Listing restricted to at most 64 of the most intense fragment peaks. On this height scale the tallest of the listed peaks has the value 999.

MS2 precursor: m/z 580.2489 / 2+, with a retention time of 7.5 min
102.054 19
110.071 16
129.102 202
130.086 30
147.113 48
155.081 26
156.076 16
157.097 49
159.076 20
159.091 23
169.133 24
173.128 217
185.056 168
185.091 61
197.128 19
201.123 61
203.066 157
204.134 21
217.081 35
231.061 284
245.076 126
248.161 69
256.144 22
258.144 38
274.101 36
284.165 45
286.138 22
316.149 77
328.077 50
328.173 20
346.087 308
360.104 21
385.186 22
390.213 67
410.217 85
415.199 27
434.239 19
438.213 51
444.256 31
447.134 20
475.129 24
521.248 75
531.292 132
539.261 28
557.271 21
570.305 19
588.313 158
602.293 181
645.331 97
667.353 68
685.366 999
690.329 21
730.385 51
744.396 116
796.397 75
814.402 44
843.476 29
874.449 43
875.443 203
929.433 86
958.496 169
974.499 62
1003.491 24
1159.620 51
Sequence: DDDEPGPWTK
How sure: 99%
Modifications: none
Elemental formula: C50H70N12O20
Cleavages seen: 8 of 9
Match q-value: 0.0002
Neutral mass: 1158.483 Da
Residues the ladder does not order: none
Peak labels: 147.113: y1; 248.161: y2; 434.239: y3; 531.292: y4; 588.313: y5; 685.366: y6; 814.402: y7; 929.433: y8; 231.061: b2; 346.087: b3; 475.129: b4; 129.102: y1-H2O; 130.086: y1-NH3; 570.305: y5-H2O; 667.353: y6-H2O; 796.397: y7-H2O; 328.077: b3-H2O; 203.066: a2; 447.134: a4; 155.081: PG internal; 217.081: DE-CO internal; 245.076: DE internal; 360.104: DDE internal; 385.186: PWT internal; 438.213: PGPW internal; 539.261: PGPWT internal; 102.054: immonium E; 159.091: immonium W

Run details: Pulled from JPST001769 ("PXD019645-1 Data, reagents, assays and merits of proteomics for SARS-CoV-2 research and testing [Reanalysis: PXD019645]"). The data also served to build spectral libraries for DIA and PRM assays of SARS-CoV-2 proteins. Peptides were produced with trypsin as the protease. The spectra were recorded on Orbitrap Fusion Lumos.